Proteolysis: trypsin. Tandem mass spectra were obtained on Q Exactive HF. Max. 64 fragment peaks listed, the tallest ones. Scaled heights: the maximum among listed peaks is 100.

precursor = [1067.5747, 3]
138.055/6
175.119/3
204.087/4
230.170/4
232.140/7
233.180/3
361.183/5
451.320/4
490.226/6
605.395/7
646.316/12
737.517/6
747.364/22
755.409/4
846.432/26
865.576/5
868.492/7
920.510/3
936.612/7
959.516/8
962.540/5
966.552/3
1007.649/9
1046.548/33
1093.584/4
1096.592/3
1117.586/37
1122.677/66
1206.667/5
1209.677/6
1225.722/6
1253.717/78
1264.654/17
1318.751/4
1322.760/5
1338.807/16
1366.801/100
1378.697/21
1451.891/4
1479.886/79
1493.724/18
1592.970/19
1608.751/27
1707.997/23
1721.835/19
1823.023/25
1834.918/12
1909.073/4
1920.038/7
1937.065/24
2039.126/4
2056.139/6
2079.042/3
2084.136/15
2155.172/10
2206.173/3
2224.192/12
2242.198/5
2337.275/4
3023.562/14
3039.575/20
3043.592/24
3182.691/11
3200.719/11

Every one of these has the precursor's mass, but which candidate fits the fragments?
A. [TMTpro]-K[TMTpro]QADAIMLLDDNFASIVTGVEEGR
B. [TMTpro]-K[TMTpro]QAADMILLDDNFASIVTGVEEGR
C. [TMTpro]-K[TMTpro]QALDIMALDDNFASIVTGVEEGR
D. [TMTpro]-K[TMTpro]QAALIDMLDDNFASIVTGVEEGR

The answer is B.

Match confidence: 0.99
Marked peaks:
y1: 175.12
y2: 232.14
y3: 361.18
y4: 490.23
y6: 646.32
y7: 747.36
y8: 846.43
y9: 959.52
y10: 1046.55
y11: 1117.59
y12: 1264.65
y13: 1378.70
y14: 1493.72
y15: 1608.75
y16: 1721.84
y17: 1834.92
y19: 2079.04
b1: 737.52
b2: 865.58
b3: 936.61
b4: 1007.65
b5: 1122.68
b6: 1253.72
b7: 1366.80
b8: 1479.89
b9: 1592.97
b10: 1708.00
b11: 1823.02
b12: 1937.07
b13: 2084.14
b14: 2155.17
b15: 2242.20
b12-NH3: 1920.04
b15-H2O: 2224.19
b16-H2O: 2337.28
a6: 1225.72
a7: 1338.81
a8: 1451.89
a12: 1909.07
a13: 2056.14
parent: 3200.72